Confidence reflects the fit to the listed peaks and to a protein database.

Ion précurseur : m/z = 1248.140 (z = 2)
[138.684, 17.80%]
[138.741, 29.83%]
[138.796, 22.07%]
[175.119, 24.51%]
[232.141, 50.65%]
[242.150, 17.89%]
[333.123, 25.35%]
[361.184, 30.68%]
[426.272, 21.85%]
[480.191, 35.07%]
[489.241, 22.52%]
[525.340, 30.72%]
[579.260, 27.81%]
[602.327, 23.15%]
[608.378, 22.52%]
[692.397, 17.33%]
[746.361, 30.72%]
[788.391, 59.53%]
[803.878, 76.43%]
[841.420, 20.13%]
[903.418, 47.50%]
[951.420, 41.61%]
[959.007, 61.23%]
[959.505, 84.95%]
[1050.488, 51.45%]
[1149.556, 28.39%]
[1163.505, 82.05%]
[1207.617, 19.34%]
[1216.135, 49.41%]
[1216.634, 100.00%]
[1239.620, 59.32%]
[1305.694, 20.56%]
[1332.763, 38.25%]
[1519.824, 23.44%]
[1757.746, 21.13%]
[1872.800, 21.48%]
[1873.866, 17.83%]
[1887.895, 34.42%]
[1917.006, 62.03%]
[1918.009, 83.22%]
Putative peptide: NAM[Oxidation]FVPHYTLNANSIIYALNGR (probable, 90%)
Modified residues: oxidation on M3
Calculated mass: 2494.2427 Da
Bonds covered: 7 of 21
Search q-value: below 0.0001
Order not shown by the fragments: N1-M3, P6-Y8, T9-L10, N11-N20
Assigned peaks:
y1 175.119
y2 232.141
b3 333.123
b4 480.191
b5 579.260
y17(2+) 959.007
y17(2+) M+1 959.505
precursor-64(2+) 1216.135
precursor-64(2+) M+1 1216.634
precursor-17(2+) 1239.620
y12 1305.694
y14 1519.824
y17 1917.006
y17 M+1 1918.009

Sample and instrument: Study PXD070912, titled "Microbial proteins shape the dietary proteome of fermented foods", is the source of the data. The sample: material: tempeh; extract: SDS lysate, S-Trap tryptic peptides. The proteins had been digested by trypsin. Instrument: Orbitrap Exploris 480, HCD.